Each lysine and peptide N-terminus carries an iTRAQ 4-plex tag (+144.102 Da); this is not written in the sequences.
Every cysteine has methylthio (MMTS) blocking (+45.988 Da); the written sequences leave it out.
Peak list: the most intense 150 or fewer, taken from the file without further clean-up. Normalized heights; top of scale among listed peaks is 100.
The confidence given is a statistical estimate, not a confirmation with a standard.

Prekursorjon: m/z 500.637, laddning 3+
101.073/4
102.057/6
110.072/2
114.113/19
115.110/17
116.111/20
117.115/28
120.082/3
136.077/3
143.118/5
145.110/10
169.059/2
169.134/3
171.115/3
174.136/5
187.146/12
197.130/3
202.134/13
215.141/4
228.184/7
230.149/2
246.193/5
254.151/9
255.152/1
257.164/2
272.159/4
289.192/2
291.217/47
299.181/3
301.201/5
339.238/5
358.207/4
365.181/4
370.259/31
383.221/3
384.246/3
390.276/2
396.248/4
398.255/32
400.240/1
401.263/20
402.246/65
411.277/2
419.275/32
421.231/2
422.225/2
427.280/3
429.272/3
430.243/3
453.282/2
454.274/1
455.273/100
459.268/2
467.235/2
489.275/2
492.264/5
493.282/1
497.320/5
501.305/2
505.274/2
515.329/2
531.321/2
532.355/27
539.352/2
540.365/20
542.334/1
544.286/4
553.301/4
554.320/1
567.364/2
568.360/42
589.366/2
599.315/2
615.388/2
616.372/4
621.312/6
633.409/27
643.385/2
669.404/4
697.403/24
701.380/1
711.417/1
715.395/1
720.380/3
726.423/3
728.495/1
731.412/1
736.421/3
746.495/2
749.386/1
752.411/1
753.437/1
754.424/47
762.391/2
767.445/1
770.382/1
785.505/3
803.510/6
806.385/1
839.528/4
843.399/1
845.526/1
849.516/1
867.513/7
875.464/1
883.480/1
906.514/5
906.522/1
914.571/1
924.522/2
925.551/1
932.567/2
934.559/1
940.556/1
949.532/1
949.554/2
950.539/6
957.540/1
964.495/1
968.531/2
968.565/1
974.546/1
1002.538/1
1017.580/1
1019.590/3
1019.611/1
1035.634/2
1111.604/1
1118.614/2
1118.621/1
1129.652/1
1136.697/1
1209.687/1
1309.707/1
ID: GPVGLEGLTLQK - 99%
PTMs: only the fixed ones
Elemental formula: C62[13C]6H118N16[15N]2O19
Theoretical neutral mass: 1498.8963 Da
Share of listed intensity explained: 81%
Bond coverage: 11 of 11
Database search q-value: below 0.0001
Protein: Gamma-glutamyl phosphate reductase (proA, A0A2W1KJN2)
Protein positions: 396-407
Neutral mass: 1498.889 Da
Identified fragments: 101.073 (imm. Q); 102.057 (imm. E); 114.113 (tag reporter); 115.110 (tag reporter); 116.111 (tag reporter); 117.115 (tag reporter); 143.118 (internal GL-28); 145.110 (intact tag); 169.134 (internal PV-28); 171.115 (internal GL); 174.136 (a1); 187.146 (internal LT-28); 197.130 (internal PV); 202.134 (b1); 215.141 (internal LT); 254.151 (internal PVG); 255.152 (internal PVG 13C); 291.217 (y1); 299.181 (b2); 370.259 (a3); 398.255 (b3); 401.263 (y2-18); 402.246 (y2-17); 419.275 (y2); 427.280 (a4); 455.273 (b4); 515.329 (y3-17); 532.355 (y3); 540.365 (a5); 553.301 (internal PVGLEG); 568.360 (b5); 615.388 (y4-18); 616.372 (y4-17); 633.409 (y4); 669.404 (a6); 697.403 (b6); 728.495 (y5-18); 736.421 (b7-18); 746.495 (y5); 754.424 (b7); 785.505 (y6-18); 803.510 (y6); 849.516 (b8-18); 867.513 (b8); 932.567 (y7); 950.539 (b9-18); 968.565 (b9); 1209.687 (b11)

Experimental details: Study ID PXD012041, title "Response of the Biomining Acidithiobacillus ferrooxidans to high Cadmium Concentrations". The sample was sourced from Acidithiobacillus ferrooxidans ATCC 53993. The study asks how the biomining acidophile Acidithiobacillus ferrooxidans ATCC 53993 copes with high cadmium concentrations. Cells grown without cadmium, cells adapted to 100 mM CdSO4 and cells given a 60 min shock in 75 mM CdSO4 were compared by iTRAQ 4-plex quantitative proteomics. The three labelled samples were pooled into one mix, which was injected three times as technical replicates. Recorded for this sample: strain: ATCC 53993; material: cells; itraq mix: control (114), adapted to 100 mM CdSO4 (115), 60 min shock in 75 mM CdSO4 (116). Proteolysis: trypsin. Mass spectrometer: TripleTOF 5600.